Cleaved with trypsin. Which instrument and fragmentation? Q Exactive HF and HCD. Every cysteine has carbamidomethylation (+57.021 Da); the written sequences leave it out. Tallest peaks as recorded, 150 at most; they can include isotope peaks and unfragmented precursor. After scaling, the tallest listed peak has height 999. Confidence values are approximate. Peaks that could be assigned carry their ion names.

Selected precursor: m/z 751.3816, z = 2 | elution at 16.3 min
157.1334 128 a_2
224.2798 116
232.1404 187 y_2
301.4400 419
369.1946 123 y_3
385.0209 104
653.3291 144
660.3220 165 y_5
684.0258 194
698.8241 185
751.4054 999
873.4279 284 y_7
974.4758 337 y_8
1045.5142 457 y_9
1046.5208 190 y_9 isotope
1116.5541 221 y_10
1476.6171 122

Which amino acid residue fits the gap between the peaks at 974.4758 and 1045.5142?
Gap 71.0384: alanine (A), residue mass 71.0371.

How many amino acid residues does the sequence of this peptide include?
Length: 14 residues.

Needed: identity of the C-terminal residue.
R, that is, arginine.

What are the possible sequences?
ALNSAATNVYQHGR, probability 99%

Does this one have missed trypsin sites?
None were missed.